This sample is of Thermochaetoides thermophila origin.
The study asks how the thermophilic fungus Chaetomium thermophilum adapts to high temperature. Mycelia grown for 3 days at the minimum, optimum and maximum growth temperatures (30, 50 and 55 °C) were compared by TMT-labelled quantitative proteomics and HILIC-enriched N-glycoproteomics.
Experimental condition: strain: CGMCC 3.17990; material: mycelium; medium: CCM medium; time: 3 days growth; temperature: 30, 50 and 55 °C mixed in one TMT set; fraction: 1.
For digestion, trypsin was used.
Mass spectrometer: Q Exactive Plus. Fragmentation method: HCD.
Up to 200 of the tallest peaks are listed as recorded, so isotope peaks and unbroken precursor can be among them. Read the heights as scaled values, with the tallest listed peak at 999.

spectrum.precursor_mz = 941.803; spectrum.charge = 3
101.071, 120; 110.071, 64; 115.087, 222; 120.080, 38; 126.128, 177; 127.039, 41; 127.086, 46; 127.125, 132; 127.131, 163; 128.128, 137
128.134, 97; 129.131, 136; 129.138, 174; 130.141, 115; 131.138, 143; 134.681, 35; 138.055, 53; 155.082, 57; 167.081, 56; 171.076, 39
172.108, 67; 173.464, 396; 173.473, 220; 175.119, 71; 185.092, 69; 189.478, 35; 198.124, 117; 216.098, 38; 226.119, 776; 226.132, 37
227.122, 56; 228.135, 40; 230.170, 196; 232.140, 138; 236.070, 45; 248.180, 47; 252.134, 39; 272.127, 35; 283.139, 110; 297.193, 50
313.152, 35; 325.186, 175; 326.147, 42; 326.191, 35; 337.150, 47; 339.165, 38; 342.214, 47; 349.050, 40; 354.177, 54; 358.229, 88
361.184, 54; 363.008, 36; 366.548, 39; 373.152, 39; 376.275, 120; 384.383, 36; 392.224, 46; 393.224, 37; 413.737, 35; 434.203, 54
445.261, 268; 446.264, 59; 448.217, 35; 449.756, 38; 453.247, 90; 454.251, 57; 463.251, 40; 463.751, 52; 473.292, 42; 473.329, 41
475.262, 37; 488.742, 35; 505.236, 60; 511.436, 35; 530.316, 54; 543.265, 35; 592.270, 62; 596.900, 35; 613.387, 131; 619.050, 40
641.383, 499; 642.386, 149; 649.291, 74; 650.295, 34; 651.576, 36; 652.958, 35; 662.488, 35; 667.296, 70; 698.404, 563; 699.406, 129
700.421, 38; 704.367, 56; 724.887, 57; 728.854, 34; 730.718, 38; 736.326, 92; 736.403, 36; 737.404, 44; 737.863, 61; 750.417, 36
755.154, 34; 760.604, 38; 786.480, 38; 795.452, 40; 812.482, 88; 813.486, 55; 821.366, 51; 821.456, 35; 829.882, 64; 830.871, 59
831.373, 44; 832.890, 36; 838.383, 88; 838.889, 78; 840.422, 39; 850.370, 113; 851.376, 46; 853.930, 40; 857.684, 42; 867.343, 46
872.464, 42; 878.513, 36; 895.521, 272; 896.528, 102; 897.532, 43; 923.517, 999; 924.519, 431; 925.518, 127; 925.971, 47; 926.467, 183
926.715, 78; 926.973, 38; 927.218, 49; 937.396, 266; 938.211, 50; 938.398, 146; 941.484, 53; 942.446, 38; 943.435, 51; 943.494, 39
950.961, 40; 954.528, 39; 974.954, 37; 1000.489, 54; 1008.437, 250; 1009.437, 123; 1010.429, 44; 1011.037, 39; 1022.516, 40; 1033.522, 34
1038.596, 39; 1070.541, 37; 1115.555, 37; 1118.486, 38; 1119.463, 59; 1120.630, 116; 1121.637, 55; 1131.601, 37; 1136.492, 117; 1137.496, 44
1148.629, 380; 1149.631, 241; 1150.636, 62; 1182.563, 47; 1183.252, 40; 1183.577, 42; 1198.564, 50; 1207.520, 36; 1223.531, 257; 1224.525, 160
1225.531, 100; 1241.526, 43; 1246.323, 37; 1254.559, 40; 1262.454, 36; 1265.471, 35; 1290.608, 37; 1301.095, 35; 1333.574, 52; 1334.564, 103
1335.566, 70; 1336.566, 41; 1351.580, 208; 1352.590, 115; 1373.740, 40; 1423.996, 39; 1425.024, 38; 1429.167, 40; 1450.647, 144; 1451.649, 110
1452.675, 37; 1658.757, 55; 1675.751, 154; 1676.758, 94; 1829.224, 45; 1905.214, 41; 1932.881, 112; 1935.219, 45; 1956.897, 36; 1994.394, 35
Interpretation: (tmt)-QSPVGPQPQPQVQSQASNSGSGSEGR
P(correct): 0.99
Molecular formula: C112[13C]4H188N37[15N]O44; Backbone bonds with an ion: 22 of 25; From protein: C2 domain-containing protein (CTHT_0063950, G0SEJ3); Species: Chaetomium thermophilum; Precursor neutral mass: 2822.387 Da
Annotation: imm. Q at 101.071, reporter at 126.128, internal-GP-CO at 127.086, reporter at 127.125, reporter at 127.131, reporter at 128.128, reporter at 128.134, reporter at 129.131, reporter at 129.138, reporter at 130.141, reporter at 131.138, internal-GP at 155.082, internal-SP-H2O at 167.081, y1 at 175.119, internal-SP at 185.092, internal-PQ-CO at 198.124, y4-NH3++ at 216.098, internal-PQ at 226.119, internal-PQ 13C at 227.122, internal-QV at 228.135, tag ion at 230.170, y2 at 232.140, internal-GPQ at 283.139, internal-PQV at 325.186, internal-PQV 13C at 326.191, internal-QPQ at 354.177, b1 at 358.229, y3 at 361.184, b2 at 445.261, b2 13C at 446.264, y4 at 448.217, internal-QPQV at 453.247, internal-QPQV 13C at 454.251, y5 at 505.236, y6 at 592.270, a4 at 613.387, b4 at 641.383, b4 13C at 642.386, y7 at 649.291, y7 13C at 650.295, y14-H2O++ at 667.296, b5 at 698.404, b5 13C at 699.406, y8 at 736.326, b6 at 795.452, y17-NH3++ at 829.882, y17++ at 838.383, y17++ 13C at 838.889, y9 at 850.370, y9 13C at 851.376, a7 at 895.521, a7 13C at 896.528, a7 13C2 at 897.532, b7 at 923.517, b7 13C at 924.519, b7 13C2 at 925.518, y10 at 937.396, y10 13C at 938.398, y11 at 1008.437, y11 13C at 1009.437, y12-H2O at 1118.486, y12-NH3 at 1119.463, a9 at 1120.630, a9 13C at 1121.637, b9-NH3 at 1131.601, y12 at 1136.492, y12 13C at 1137.496, b9 at 1148.629, b9 13C at 1149.631, b9 13C2 at 1150.636, y13 at 1223.531, y13 13C at 1224.525, y13 13C2 at 1225.531, y14-H2O at 1333.574, y14-NH3 at 1334.564, y14-NH3 13C at 1335.566, y14-NH3 13C2 at 1336.566, y14 at 1351.580, y14 13C at 1352.590, b11 at 1373.740, y15 at 1450.647, y15 13C at 1451.649, y17-NH3 at 1658.757, y17 at 1675.751, y17 13C at 1676.758